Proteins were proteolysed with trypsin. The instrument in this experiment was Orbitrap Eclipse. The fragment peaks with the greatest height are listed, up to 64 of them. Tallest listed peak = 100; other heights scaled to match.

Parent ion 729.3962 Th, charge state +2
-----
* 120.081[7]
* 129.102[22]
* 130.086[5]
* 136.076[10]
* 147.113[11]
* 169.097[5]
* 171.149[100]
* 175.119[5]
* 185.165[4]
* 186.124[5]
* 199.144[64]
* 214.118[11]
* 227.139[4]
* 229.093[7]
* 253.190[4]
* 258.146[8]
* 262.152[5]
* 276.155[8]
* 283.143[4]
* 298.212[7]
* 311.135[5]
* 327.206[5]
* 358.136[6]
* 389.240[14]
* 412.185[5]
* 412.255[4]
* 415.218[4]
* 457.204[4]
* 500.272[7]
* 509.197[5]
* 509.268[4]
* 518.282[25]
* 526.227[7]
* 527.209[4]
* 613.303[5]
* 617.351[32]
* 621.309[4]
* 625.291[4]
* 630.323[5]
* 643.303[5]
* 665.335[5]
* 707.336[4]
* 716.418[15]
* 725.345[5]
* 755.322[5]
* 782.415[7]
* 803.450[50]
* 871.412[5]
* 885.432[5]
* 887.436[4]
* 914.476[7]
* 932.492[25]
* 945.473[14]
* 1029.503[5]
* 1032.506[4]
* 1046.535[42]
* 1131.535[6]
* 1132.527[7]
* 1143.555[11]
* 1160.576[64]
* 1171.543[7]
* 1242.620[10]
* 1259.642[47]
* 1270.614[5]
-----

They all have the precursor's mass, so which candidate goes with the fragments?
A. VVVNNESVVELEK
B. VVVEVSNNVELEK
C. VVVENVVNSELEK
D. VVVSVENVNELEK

Answer: A

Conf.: 99%
Explained peaks: a2 = 171.149, b2 = 199.144, y10 = 1160.576, y7 = 803.450, y11 = 1259.642, y9 = 1046.535, y5 = 617.351, y4 = 518.282, y8 = 932.492, y1-18 = 129.102, y6 = 716.418, y3 = 389.240, y1 = 147.113, y10-17 = 1143.555, int(VN) = 214.118, y11-17 = 1242.620, y2 = 276.155, y2-18 = 258.146, y8-18 = 914.476, int(NN) = 229.093, b3 = 298.212, y4-18 = 500.272, int(NNE) = 358.136, b7-17 = 725.345, y1-17 = 130.086, int(VN-28) = 186.124, y9-17 = 1029.503, y11^2 = 630.323, int(VNNE) = 457.204, b4 = 412.255, int(ESVV) = 415.218, b5-17 = 509.268